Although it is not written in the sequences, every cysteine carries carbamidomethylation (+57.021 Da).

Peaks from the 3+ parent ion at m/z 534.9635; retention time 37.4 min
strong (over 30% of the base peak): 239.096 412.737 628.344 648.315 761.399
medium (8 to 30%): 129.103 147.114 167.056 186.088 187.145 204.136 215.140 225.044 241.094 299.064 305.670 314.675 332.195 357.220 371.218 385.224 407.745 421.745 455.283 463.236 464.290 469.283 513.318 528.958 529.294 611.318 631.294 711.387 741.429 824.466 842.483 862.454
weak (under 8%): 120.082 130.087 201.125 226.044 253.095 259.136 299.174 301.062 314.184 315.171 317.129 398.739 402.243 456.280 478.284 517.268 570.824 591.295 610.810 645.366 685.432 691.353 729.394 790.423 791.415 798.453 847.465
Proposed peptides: {"RLDKDLTIGQMQGK": "99%"}
Mods: none | Measured neutral mass: 1601.869 Da
Peak assignments: {"648.315": "y6", "761.399": "y7", "628.344": "b5", "412.737": "b7-H2O++", "129.103": "y1-H2O", "862.454": "y8", "187.145": "int LT-CO", "529.294": "precursor-NH3+++", "463.236": "y4", "371.218": "b6++", "204.136": "y2", "314.675": "b5++", "824.466": "b7-H2O", "528.958": "precursor-H2O+++", "385.224": "b3", "741.429": "b6", "842.483": "b7", "421.745": "b7++", "215.140": "int LT", "147.114": "y1", "186.088": "int GQ", "469.283": "b8-H2O++", "305.670": "b5-H2O++", "513.318": "b4", "332.195": "y3", "631.294": "y6-NH3", "611.318": "b5-NH3", "478.284": "b8++", "591.295": "y5", "315.171": "y3-NH3", "570.824": "b10++", "299.174": "int IGQ", "317.129": "int GQM", "314.184": "y3-H2O", "130.087": "y1-NH3"}

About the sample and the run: Sampled organism(s): Homo sapiens. Fragmentation: HCD.